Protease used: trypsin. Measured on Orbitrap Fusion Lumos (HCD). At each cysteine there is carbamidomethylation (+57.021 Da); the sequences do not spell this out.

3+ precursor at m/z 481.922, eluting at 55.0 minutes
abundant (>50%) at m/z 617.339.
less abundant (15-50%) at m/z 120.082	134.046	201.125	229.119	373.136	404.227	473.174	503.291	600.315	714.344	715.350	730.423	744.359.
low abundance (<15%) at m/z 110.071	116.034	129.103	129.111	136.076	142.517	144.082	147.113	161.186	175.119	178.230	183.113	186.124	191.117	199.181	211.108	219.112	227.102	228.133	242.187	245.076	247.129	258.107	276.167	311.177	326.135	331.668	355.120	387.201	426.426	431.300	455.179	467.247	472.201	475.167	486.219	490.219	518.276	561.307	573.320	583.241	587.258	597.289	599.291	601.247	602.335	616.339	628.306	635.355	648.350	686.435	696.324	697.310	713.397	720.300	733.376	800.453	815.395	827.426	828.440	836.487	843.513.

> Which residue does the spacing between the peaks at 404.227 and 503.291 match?
Between the peaks lies a gap of 99.064, matching valine (V), for which the residue mass is 99.068.

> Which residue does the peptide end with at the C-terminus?
R = arginine.

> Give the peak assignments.
175.12 y1 | 201.13 a2 | 211.11 b2-H2O | 228.13 LN internal | 229.12 b2 | 245.08 DE internal | 258.11 EQ internal | 276.17 y2 | 326.14 b3-H2O | 373.14 DEQ internal | 387.20 y3-NH3 | 404.23 y3 | 455.18 b4-H2O | 486.22 DEQL internal | 503.29 y4 | 583.24 b5-H2O | 600.32 y5-NH3 | 601.25 b5 | 617.34 y5 | 696.32 b6-H2O | 697.31 b6-NH3 | 713.40 y6-NH3 | 714.34 b6 | 730.42 y6 | 827.43 b7 | 843.51 y7

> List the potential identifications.
EVDEQLLNVQTR
Estimated confidence: near certain
Runners-up: none

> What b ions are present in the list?
b2, b5, b6 and b7.

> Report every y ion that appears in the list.
y1, y2, y3, y4, y5, y6 and y7.